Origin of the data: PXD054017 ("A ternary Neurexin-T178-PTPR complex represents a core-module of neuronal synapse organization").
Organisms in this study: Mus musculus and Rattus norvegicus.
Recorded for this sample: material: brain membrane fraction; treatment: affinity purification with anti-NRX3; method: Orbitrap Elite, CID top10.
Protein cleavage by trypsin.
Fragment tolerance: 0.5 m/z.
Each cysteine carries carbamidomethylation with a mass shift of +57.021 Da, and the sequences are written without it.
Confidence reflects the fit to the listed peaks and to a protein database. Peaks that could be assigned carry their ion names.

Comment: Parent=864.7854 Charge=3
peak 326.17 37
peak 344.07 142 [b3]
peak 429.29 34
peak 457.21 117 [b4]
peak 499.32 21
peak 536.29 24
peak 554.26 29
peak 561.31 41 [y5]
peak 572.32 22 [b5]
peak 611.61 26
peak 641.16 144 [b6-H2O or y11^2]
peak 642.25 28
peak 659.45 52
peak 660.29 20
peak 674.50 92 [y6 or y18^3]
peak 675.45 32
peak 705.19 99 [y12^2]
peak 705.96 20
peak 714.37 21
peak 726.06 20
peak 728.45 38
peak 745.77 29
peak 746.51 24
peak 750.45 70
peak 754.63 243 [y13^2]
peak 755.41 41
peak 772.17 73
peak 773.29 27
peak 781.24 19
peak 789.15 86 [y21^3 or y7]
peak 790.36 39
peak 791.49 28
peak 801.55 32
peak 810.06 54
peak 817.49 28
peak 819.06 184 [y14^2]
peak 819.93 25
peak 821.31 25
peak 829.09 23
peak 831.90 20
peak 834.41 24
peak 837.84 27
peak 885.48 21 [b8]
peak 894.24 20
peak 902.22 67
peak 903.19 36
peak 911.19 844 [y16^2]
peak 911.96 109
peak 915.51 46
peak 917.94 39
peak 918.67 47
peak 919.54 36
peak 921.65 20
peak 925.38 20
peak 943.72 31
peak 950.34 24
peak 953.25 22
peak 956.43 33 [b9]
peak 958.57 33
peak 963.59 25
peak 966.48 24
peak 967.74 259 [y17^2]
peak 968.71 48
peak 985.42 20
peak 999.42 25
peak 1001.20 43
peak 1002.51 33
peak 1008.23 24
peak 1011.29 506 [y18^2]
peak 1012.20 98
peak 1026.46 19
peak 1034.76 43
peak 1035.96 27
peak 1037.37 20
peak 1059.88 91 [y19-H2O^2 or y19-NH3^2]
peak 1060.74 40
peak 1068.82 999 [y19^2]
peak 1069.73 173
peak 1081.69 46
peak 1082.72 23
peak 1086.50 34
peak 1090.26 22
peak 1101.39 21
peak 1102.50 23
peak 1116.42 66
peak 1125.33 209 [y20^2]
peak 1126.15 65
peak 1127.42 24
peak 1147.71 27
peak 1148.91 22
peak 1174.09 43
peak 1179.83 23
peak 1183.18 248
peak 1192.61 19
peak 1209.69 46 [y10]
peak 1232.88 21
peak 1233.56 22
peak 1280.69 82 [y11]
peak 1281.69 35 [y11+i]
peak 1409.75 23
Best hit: (fo)-SLDLDSIIAEVKAQYEDIAQKSK
Est. probability: 70%
Could also be: S(fo)LDLDSIIAEVKAQYEDIAQKSK (prob. 15%)
These differ only in where the modification sits.
Taxon: Homo sapiens
Measured neutral mass: 2591.334 Da